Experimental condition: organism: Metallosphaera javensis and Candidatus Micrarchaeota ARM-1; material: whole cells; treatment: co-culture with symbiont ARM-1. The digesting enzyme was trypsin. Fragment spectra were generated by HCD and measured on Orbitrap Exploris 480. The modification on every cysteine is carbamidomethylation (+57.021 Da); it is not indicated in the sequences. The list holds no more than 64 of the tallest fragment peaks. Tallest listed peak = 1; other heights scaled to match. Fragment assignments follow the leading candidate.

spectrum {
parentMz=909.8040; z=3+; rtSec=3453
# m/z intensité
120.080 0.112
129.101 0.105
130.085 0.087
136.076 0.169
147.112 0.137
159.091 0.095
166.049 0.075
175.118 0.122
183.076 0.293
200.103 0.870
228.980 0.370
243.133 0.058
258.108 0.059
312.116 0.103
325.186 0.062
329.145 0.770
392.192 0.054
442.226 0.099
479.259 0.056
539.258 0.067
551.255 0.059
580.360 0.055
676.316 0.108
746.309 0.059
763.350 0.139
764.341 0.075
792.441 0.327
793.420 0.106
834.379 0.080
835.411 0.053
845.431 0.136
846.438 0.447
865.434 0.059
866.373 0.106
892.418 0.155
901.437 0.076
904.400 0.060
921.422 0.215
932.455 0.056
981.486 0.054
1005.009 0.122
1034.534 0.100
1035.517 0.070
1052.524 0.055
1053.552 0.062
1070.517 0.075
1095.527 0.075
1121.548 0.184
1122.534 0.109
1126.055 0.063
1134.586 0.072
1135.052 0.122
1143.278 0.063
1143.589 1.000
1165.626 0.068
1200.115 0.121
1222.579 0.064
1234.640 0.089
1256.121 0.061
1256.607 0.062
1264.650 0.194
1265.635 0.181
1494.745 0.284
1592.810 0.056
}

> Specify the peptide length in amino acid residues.
24 residues.

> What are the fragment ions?
| m/z | ion |
|---|---|
| 120.080 | immonium F |
| 129.101 | y_1-H2O |
| 130.085 | y_1-NH3 |
| 136.076 | immonium Y |
| 147.112 | y_1 |
| 183.076 | b_2-NH3 |
| 200.103 | b_2 |
| 243.133 | internal-EL |
| 258.108 | internal-QE |
| 312.116 | b_3-NH3 |
| 325.186 | internal-LPN |
| 329.145 | b_3 |
| 392.192 | y_3 |
| 442.226 | b_4 |
| 539.258 | y_4 |
| 676.316 | y_5 |
| 763.350 | y_6 |
| 834.379 | y_7 |
| 904.400 | y_8-NH3 |
| 921.422 | y_8 |
| 981.486 | y_17 2+ |
| 1121.548 | y_10 |
| 1134.586 | y_20-H2O 2+ |
| 1135.052 | y_20-NH3 2+ |
| 1143.589 | y_20 2+ |
| 1200.115 | y_21 2+ |
| 1234.640 | y_11 |
| 1256.121 | y_22-NH3 2+ |
| 1264.650 | y_22 2+ |
| 1494.745 | y_13 |

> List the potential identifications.
AQELPNIVRPDPYISISASHFNMK
Certainty: 99%

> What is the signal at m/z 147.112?
For m/z 147.112, the assignment is y_1: the last residue (K), charge 1+.

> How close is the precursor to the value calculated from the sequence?
From the calculated m/z, 909.8023, an error of +1.9 ppm follows.